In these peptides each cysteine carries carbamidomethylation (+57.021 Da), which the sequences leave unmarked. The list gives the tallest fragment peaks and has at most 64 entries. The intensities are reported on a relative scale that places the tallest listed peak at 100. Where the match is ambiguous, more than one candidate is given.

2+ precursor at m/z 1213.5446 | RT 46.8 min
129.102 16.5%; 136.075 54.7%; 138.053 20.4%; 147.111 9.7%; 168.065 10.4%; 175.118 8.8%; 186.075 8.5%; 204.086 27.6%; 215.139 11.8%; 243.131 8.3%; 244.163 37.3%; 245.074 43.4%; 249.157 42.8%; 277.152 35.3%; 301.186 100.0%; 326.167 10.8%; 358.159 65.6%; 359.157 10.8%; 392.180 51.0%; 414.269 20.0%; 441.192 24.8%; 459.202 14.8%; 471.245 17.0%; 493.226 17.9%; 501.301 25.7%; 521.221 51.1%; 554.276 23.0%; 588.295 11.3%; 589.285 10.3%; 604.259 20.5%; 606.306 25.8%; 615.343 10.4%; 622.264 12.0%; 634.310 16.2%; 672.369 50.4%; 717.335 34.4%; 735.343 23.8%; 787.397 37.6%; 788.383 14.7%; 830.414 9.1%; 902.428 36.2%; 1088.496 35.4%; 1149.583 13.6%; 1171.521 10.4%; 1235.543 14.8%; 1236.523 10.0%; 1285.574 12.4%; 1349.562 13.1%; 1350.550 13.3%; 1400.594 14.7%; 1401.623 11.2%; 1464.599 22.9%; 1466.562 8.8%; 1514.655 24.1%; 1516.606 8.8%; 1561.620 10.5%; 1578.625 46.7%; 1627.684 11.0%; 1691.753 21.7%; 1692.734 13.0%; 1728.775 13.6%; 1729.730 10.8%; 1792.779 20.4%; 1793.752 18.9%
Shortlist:
1. YLDELTLNDNM[Oxidation]WDDGNSLGPK (confidence 99%)
Elemental formula: C104H156N26O39S | Calculated monoisotopic mass: 2425.0744 Da | Cleavages seen: 19 of 20 | Order not shown by the fragments: Y1-L2
Annotated peaks:
129.102 16.5% y1-H2O; 136.075 54.7% immonium Y; 138.053 20.4% ?; 147.111 9.7% y1; 168.065 10.4% ?; 175.118 8.8% ?; 186.075 8.5% ?; 204.086 27.6% ?; 215.139 11.8% int LT; 243.131 8.3% int EL; 244.163 37.3% y2; 245.074 43.4% int DE; 249.157 42.8% a2; 277.152 35.3% b2; 301.186 100.0% y3; 326.167 10.8% ?; 358.159 65.6% int LDE; 359.157 10.8% ?; 392.180 51.0% b3; 414.269 20.0% y4; 441.192 24.8% ?; 459.202 14.8% ?; 471.245 17.0% int LDEL; 493.226 17.9% a4; 501.301 25.7% y5; 521.221 51.1% b4; 554.276 23.0% ?; 588.295 11.3% ?; 589.285 10.3% ?; 604.259 20.5% ?; 606.306 25.8% a5; 615.343 10.4% y6; 622.264 12.0% ?; 634.310 16.2% b5; 672.369 50.4% y7; 717.335 34.4% b6-H2O; 735.343 23.8% b6; 787.397 37.6% y8; 788.383 14.7% ?; 830.414 9.1% b7-H2O; 902.428 36.2% y9; 1088.496 35.4% y10; 1149.583 13.6% ?; 1171.521 10.4% ?; 1235.543 14.8% y11; 1236.523 10.0% ?; 1285.574 12.4% y12-CH4SO; 1349.562 13.1% y12; 1350.550 13.3% ?; 1400.594 14.7% y13-CH4SO; 1401.623 11.2% ?; 1464.599 22.9% y13; 1466.562 8.8% ?; 1514.655 24.1% ?; 1516.606 8.8% ?; 1561.620 10.5% y14-NH3; 1578.625 46.7% y14; 1627.684 11.0% ?; 1691.753 21.7% y15; 1692.734 13.0% ?; 1728.775 13.6% y16-CH4SO; 1729.730 10.8% ?; 1792.779 20.4% y16; 1793.752 18.9% b15-H2O

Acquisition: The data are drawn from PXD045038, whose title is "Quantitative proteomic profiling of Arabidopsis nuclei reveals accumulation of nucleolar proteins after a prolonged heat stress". Sampled organism(s): Arabidopsis thaliana. Percoll-gradient nuclei isolation from seedlings; nuclear proteins stacked in SDS-PAGE gel, in-gel trypsin digestion; nanoAcquity nanoLC coupled to Q Exactive Plus, data-dependent acquisition, label-free XIC quantification (Proline). The sample: strain: Col-0; material: seedling nuclei; time: 15-day-old seedlings; medium: MS medium with 1% sucrose; extract: nuclear protein extract. Digested with trypsin. Recorded on Q Exactive Plus.